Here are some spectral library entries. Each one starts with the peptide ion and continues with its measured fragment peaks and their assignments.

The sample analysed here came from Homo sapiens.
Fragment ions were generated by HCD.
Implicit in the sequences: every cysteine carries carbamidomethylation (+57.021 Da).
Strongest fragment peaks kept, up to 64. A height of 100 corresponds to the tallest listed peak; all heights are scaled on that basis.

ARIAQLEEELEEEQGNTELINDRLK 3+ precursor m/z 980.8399
101.072; 14 Q immonium / 102.055; 35 E immonium / 120.081; 23 / 129.102; 40 y1-H2O / 130.087; 20 y1-NH3 /
136.076; 26 / 147.113; 47 y1 / 216.098; 14 internal NT / 240.098; 14 / 241.083; 16 internal EE-H2O /
243.135; 19 internal LE / 259.092; 25 internal EE / 341.223; 13 / 388.137; 13 internal EEE / 416.299; 52 y3 /
456.254; 15 b8^2+ / 521.273; 22 / 531.327; 16 y4 / 540.323; 23 b5 / 551.318; 13 y9^2+ /
577.315; 13 b10^2+ / 628.343; 15 y5-NH3 / 636.850; 26 y11^2+ / 641.839; 15 b11^2+ / 645.368; 69 y5 /
653.410; 25 b6 / 692.366; 14 y12-NH3^2+ / 700.880; 19 y12^2+ / 706.360; 18 b12^2+ / 758.455; 54 y6 /
765.396; 19 y13^2+ / 771.400; 21 / 780.404; 33 / 782.458; 39 b7 / 829.918; 23 y14^2+ /
863.421; 17 b15^2+ / 871.542; 49 y7 / 911.505; 35 b8 / 912.495; 19 / 917.376; 13 /
951.485; 15 / 955.472; 15 / 962.477; 20 / 969.492; 15 / 971.474; 13 /
974.835; 33 parent-H2O^3+ / 975.166; 100 parent-NH3^3+ / 982.471; 70 / 1000.585; 34 y8 / 1027.490; 16 /
1040.540; 77 b9 / 1101.638; 30 y9 / 1153.618; 39 b10 / 1215.672; 23 y10 / 1254.647; 13 /
1255.636; 17 / 1272.699; 64 y11 / 1282.671; 49 b11 / 1336.091; 17 / 1341.648; 13 /
1383.728; 23 y12-NH3 / 1400.750; 26 y12 / 1411.710; 34 b12 / 1540.753; 29 b13
Confidence: 0.99

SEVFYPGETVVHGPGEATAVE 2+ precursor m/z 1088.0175
120.081; 10 F immonium / 129.103; 7 / 130.087; 5 / 136.076; 11 Y immonium / 147.113; 10 /
148.061; 6 y1 / 189.088; 8 a2 / 217.082; 52 b2 / 219.148; 10 internal VF-CO / 247.128; 7 y2 /
247.146; 8 internal VF / 262.141; 6 / 272.160; 3 internal TAV / 283.144; 10 internal FY-CO / 284.124; 5 internal PGE /
288.156; 3 a3 / 298.140; 7 b3-H2O / 311.141; 3 internal FY / 316.151; 100 b3 / 335.125; 6 /
380.146; 4 / 410.209; 6 internal VFY / 434.192; 17 / 435.226; 18 a4 / 445.207; 10 b4-H2O /
463.219; 47 b4 / 479.217; 8 / 509.205; 7 / 527.209; 8 / 581.265; 10 /
598.289; 20 a5 / 607.794; 6 / 608.275; 16 b5-H2O / 626.282; 18 b5 / 643.315; 6 /
652.316; 13 / 701.854; 7 / 720.367; 13 / 733.844; 5 / 775.381; 17 y16^2+ /
777.389; 8 / 820.399; 3 / 830.385; 9 y9 / 856.912; 8 y17^2+ / 900.436; 41 /
900.938; 52 / 967.447; 14 y10 / 1060.510; 5 / 1066.515; 9 y11 / 1079.500; 7 parent-NH3^2+ /
1131.529; 6 / 1232.594; 5 / 1266.641; 7 y13 / 1285.614; 5 / 1303.623; 11 /
1402.696; 15 / 1452.679; 8 y15 / 1453.715; 5 / 1460.749; 5 / 1461.750; 6 /
1531.742; 6 y16-H2O / 1549.753; 97 y16 / 1712.800; 9 y17 / 1860.839; 4
Confidence: 0.99

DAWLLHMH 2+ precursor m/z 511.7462
110.071; 14 H immonium / 120.081; 2 / 129.102; 4 / 130.065; 4 / 130.086; 2 /
132.081; 7 / 136.076; 9 / 140.071; 5 / 141.065; 4 / 147.112; 5 /
156.077; 22 y1 / 159.077; 27 a2 / 159.092; 100 W immonium / 168.065; 3 / 170.060; 7 /
185.092; 4 / 187.071; 9 b2 / 187.087; 10 / 193.108; 3 / 203.102; 19 /
230.129; 2 internal AW-CO / 231.097; 9 / 241.111; 2 / 244.165; 4 / 251.150; 9 internal LH /
255.149; 4 / 258.123; 4 internal AW / 260.196; 6 / 269.106; 18 y2-H2O / 272.175; 10 internal WL-CO /
287.117; 25 y2 / 300.172; 4 internal WL / 327.144; 3 / 328.127; 2 / 355.140; 3 b3-H2O /
359.266; 2 / 364.234; 21 internal LLH / 373.150; 21 b3 / 382.190; 15 internal LHM / 388.155; 2 /
410.201; 21 / 418.715; 7 y6^2+ / 424.175; 25 y3 / 433.154; 7 / 467.281; 2 /
486.234; 5 b4 / 495.275; 8 internal LLHM / 532.221; 3 / 533.288; 2 / 537.259; 30 y4 /
545.347; 4 / 550.315; 3 internal WLLH / 551.322; 3 / 605.353; 2 / 632.335; 2 /
640.347; 2 / 640.687; 2 / 650.343; 32 y5 / 660.371; 5 / 681.353; 5 /
736.379; 2 b6 / 791.410; 13 / 836.423; 10 y6 / 920.452; 3
Confidence: 0.99

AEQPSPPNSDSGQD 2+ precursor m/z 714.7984
134.045; 2 y1 / 173.092; 9 a2 / 185.092; 3 internal PS / 186.088; 7 internal GQ / 199.058; 3 /
201.088; 19 b2 / 209.093; 2 / 218.114; 2 / 226.119; 6 internal QP / 240.098; 3 internal EQ-H2O /
244.094; 6 y2-H2O / 245.077; 8 y2-NH3 / 258.109; 7 internal EQ / 262.104; 7 y2 / 273.120; 5 internal SGQ /
277.924; 4 / 286.103; 2 / 295.140; 5 internal QPS-H2O / 296.124; 2 / 302.099; 6 y3-NH3 /
309.156; 6 internal PPN / 311.135; 2 b3-H2O / 313.151; 7 internal QPS / 319.125; 3 y3 / 329.146; 45 b3 /
371.158; 4 / 388.146; 3 y4-H2O / 389.130; 3 y4-NH3 / 396.190; 4 internal SPPN / 406.160; 3 y4 /
414.161; 2 internal PNSD / 426.200; 5 b4 / 493.239; 3 internal PSPPN / 495.222; 9 b5-H2O / 496.216; 2 /
511.216; 14 internal PPNSD / 513.232; 13 b5 / 575.246; 3 / 598.249; 4 internal PPNSDS / 608.220; 3 y6 /
655.271; 3 / 672.296; 7 / 686.274; 3 / 695.298; 5 / 765.316; 2 /
766.308; 3 / 782.331; 3 / 783.327; 16 / 801.308; 2 y8-H2O / 802.294; 4 y8-NH3 /
819.314; 13 y8 / 821.376; 4 b8 / 839.354; 2 / 856.379; 2 / 881.330; 3 /
898.355; 7 y9-H2O / 899.341; 21 y9-NH3 / 908.419; 2 b9 / 916.366; 100 y9 / 967.412; 4 /
1003.399; 3 y10 / 1083.439; 4 / 1100.452; 13 y11 / 1167.495; 2 b12
Confidence: 0.99